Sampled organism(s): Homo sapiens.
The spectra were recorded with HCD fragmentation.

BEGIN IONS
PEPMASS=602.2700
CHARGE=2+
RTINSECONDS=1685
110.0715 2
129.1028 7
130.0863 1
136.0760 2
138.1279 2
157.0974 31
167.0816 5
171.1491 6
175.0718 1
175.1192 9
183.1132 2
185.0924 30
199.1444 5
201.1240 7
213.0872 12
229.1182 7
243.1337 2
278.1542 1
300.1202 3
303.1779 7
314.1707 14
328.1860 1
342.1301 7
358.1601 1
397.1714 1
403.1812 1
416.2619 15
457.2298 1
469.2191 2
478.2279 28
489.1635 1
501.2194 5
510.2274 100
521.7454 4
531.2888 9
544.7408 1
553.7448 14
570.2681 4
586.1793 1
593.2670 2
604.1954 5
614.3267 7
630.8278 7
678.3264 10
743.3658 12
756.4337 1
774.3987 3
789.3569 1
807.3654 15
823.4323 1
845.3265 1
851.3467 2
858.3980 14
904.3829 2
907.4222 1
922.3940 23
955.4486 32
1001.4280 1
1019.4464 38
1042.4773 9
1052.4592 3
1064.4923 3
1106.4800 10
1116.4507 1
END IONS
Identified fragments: 175.1192 [y1]; 303.1779 [y2]; 416.2619 [y3]; 531.2888 [y4]; 678.3264 [y5]; 807.3654 [y6]; 922.3940 [y7]; 1019.4464 [y8]; 510.2274 [y8^2]; 1106.4800 [y9]; 553.7448 [y9^2]; 185.0924 [b2]; 397.1714 [b4]; 614.3267 [y5-64]; 743.3658 [y6-64]; 789.3569 [y6-18]; 858.3980 [y7-64]; 904.3829 [y7-18]; 955.4486 [y8-64]; 1001.4280 [y8-18]; 478.2279 [y8-64^2]; 501.2194 [y8-18^2]; 1042.4773 [y9-64]; 521.7454 [y9-64^2]; 544.7408 [y9-18^2]; 167.0816 [b2-18]; 157.0974 [a2]; 570.2681 [precursor-64^2]; 593.2670 [precursor-18^2]; 201.1240 [int. DI-28]; 213.0872 [int. PD]; 229.1182 [int. DI]; 300.1202 [int. SPD]; 342.1301 [int. PDE]; 489.1635 [int. PDEM[Oxidation]]; 604.1954 [int. PDEM[Oxidation]D]
Proposed sequence: PSPDEM[Oxidation]DIQR, 0.99
Modified residues: oxidation on M6; Calculated monoisotopic mass: 1202.5238 Da; Precursor mass error: +1.4 ppm; Source protein: Ena/VASP-like protein (EVL, Q9UI08); Protein positions: 129-138; Organism: Homo sapiens; Order not shown by the fragments: none